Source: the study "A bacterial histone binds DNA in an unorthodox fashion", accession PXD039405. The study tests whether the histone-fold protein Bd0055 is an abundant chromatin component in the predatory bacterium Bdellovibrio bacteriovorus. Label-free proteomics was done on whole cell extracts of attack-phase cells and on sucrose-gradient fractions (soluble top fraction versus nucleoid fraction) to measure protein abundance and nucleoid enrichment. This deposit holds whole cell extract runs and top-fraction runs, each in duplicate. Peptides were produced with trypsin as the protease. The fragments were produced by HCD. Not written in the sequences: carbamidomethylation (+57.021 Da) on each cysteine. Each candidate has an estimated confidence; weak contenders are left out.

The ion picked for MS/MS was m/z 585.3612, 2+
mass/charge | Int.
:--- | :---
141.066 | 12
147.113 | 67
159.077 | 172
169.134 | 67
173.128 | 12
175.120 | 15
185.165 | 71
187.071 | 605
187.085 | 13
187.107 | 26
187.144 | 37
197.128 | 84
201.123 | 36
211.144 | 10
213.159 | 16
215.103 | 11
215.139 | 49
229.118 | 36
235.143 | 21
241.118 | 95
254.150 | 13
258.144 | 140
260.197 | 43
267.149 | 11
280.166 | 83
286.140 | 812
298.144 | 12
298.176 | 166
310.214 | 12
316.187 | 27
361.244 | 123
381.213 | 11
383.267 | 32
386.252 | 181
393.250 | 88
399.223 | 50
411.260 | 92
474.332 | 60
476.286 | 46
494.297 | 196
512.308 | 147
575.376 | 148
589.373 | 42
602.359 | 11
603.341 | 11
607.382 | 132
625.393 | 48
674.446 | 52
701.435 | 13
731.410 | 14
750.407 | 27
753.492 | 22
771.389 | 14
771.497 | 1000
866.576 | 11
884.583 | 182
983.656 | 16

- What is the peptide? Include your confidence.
  - DAVIPVTITIK (confidence 0.99)

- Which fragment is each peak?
  147.11: y1, 159.08: a2, 169.13: internal PV-28, 173.13: internal VT-28, 185.17: internal VI-28, 187.07: b2, 187.14: internal TI-28, 197.13: internal PV, 201.12: internal VT, 211.14: internal IP, 213.16: internal VI, 215.14: internal TI, 258.14: a3, 260.20: y2, 280.17: internal PVT-18, 286.14: b3, 298.18: internal PVT, 310.21: internal VIP, 316.19: internal TIT, 361.24: y3, 381.21: b4-18, 386.25: y7^2, 399.22: b4, 411.26: internal IPVT, 474.33: y4, 512.31: internal PVTIT, 575.38: y5, 625.39: internal PVTITI, 674.45: y6, 753.49: y7-18, 771.50: y7, 866.58: y8-18, 884.58: y8, 983.66: y9

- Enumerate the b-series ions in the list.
  b2, b3 and b4.

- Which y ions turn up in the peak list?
  y1, y2, y3, y4, y5, y6, y7, y8 and y9.

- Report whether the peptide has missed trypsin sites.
  Count: 0.

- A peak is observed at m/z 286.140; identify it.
  The m/z 286.140 peak is b3, meaning the first 3 residues (DAV), charge 1+.